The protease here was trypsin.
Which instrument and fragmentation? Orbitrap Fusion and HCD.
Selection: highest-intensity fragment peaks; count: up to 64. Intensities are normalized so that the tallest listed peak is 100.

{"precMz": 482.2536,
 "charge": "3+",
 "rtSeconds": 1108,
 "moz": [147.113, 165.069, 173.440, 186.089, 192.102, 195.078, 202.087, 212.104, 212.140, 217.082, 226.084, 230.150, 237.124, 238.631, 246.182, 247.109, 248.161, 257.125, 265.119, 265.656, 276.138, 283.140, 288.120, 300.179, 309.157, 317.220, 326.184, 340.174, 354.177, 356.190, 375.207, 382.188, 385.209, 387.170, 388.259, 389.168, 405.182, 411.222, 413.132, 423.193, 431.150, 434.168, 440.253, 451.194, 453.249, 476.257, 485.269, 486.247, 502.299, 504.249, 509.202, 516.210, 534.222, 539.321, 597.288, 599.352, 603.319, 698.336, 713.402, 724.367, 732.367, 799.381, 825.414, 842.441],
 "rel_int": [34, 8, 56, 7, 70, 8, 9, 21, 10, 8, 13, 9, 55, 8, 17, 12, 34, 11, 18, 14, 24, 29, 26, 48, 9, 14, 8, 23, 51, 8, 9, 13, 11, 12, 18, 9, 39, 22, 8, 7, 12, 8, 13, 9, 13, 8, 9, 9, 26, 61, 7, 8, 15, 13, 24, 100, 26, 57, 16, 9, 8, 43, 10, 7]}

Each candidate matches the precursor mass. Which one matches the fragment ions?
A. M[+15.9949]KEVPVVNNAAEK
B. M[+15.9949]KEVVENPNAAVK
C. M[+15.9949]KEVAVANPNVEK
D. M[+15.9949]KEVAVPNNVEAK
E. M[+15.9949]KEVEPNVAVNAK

B, i.e. M[+15.9949]KEVVENPNAAVK. b and y ions with a match: 4 for A, 14 for B, 4 for C, 4 for D and 5 for E.

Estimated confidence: firm
Peak assignments:
147.113: y1
212.140: b2-CH4SO
246.182: y2
257.125: int NAA
276.138: b2
283.140: int PNA
300.179: y6++
317.220: y3
354.177: int PNAA
387.170: b3-H2O
388.259: y4
405.182: b3
440.253: b4-CH4SO
453.249: int PNAAV
476.257: precursor-H2O+++
485.269: y5-NH3
486.247: b4-H2O
502.299: y5
504.249: b4
539.321: b5-CH4SO
599.352: y6
603.319: b5
713.402: y7
732.367: b6
825.414: y8-NH3
842.441: y8